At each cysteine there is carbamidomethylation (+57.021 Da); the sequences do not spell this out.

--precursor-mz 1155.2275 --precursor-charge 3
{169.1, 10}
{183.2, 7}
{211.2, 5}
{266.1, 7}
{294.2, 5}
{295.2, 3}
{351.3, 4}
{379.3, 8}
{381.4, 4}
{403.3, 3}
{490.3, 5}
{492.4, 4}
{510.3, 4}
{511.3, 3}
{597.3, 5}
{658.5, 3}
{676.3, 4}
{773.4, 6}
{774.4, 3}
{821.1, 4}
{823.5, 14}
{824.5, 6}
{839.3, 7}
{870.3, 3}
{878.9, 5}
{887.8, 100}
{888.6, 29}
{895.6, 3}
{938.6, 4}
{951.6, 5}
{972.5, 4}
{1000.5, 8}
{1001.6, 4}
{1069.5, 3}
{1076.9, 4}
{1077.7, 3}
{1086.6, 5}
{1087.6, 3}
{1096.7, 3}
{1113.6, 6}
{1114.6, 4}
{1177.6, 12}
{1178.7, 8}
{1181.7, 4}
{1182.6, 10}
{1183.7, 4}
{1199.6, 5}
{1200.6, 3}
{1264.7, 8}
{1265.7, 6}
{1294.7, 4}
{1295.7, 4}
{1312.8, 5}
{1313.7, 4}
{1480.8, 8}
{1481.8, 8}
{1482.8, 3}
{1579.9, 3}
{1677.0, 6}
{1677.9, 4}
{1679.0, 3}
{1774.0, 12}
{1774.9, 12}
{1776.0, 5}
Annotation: b2-NH3 at 183.2, y3 at 403.3, y4 at 490.3, y5-H2O at 658.5, y5 at 676.3, y6 at 823.5, y6 isotope at 824.5, y16 2+ at 887.8, y7 at 938.6, b10 at 972.5, b11-NH3 at 1069.5, y20 2+ at 1076.9, b11 at 1086.6, b11 isotope at 1087.6, y10 at 1177.6, y10 isotope at 1178.7, b12-H2O at 1181.7, b12-NH3 at 1182.6, b12 at 1199.6, b12 isotope at 1200.6, y11 at 1264.7, y11 isotope at 1265.7, b13-H2O at 1294.7, b13 at 1312.8, b13 isotope at 1313.7, y13 or b15 at 1480.8, y14 at 1579.9, y15 at 1677.0, y15 isotope at 1677.9, y16 at 1774.0, y16 isotope at 1774.9
Proposed peptides:
#1 QAPGTGSEEDNILPAPLPPVSESPAADFWSLRD 0.90
Calculated mass: 3462.6579 Da; Mass error: +0.8 ppm; Share of listed intensity explained: 60%; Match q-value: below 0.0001; Protein: Uncharacterized protein (TGME49_266630, A0A125YLZ6); Order not fixed by the main ion series: Q1-D10, P14-L17, V20-E22, P24-A26, L31-D33

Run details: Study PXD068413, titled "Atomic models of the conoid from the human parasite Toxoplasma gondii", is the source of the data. The sample under study is from Toxoplasma gondii. Digestion protease: trypsin. Instrument | Orbitrap Eclipse. Fragment tolerance: 0.5 m/z.